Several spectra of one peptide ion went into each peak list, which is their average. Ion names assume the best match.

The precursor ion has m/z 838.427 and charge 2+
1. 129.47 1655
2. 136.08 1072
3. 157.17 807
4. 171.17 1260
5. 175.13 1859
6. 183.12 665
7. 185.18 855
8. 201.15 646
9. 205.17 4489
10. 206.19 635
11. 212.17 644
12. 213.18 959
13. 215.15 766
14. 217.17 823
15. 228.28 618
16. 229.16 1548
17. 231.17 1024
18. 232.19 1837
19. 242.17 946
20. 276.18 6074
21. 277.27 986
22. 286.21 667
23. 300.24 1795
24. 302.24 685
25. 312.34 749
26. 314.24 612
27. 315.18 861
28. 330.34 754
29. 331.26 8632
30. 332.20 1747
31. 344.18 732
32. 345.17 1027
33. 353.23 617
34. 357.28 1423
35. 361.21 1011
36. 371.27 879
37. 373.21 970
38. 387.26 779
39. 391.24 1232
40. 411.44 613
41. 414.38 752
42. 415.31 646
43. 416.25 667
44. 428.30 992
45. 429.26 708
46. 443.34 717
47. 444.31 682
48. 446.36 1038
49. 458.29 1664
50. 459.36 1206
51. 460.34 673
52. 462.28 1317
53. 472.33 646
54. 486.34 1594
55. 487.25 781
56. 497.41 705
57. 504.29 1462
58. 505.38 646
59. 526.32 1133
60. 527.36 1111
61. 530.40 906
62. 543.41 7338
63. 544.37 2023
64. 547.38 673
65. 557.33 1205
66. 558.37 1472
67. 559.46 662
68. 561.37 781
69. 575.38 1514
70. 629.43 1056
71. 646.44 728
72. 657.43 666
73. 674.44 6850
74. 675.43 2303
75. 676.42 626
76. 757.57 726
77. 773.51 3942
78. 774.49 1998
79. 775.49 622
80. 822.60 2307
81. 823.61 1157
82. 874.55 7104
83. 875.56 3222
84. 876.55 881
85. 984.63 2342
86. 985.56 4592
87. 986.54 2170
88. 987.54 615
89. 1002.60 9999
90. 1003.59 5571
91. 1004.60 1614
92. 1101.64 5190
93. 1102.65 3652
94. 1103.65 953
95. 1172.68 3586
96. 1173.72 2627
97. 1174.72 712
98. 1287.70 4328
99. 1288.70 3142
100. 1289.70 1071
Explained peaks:
157.17,y1-H2O
175.13,y1
205.17,b2
215.15,y2-NH3
232.19,y2
276.18,b3
314.24,y3-NH3
331.26,y3
361.21,a4
371.27,b4-H2O
428.30,y4-H2O
446.36,y4
486.34,b5-H2O
504.29,b5
505.38,b5 isotope
526.32,y5-NH3
543.41,y5
544.37,y5 isotope
547.38,a6
557.33,b6-H2O
575.38,b6
646.44,a7
674.44,y6 or b7
773.51,y7
774.49,y7 isotope
874.55,y8
875.56,y8 isotope
984.63,b10-H2O
985.56,b10-NH3 or y9-NH3
1002.60,y9
1003.59,y9 isotope
1101.64,y10
1102.65,y10 isotope
1172.68,y11
1173.72,y11 isotope
1287.70,y12
1288.70,y12 isotope
First choice: FGALDAVQTVMPDVGR
ID confidence: 0.99
Elemental formula: C73H118N20O23S
Cleavages seen: 13 of 15
Order taken from the database: F1-G2, V10-M11

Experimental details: The sample was obtained from Zea mays. Fragmentation method: HCD. Fragments were measured at unit resolution, so match them within 0.5 m/z.